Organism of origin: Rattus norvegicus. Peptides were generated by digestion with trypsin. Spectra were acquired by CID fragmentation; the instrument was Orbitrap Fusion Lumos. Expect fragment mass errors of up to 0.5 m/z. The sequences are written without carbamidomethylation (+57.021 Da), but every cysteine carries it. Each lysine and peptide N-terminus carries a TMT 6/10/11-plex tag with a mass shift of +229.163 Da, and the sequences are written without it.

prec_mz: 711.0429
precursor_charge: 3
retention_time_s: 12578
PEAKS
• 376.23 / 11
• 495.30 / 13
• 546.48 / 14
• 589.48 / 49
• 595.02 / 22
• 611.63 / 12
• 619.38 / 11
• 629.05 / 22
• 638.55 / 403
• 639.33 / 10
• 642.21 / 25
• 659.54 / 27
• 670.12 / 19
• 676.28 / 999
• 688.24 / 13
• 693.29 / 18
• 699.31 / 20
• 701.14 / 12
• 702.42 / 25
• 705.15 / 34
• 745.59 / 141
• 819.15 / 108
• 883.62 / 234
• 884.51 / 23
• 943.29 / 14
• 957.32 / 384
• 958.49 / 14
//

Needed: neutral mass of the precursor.
The value is 2130.107 Da, the product of (m/z − 1.00728) and 3.

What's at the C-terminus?
S (serine).

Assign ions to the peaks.
- 642.21: y5
- 702.42: b4
- 595.02: b6²⁺ +EK
- 659.54: b7²⁺ +E
- 745.59: b9²⁺ +TA
- 819.15: b10²⁺ +F
- 883.62: b11²⁺ +E
- 957.32: b12²⁺ +F
- 705.15: precursor-H2O³⁺

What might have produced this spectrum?
ELTEEKETAFEFLS (very strong)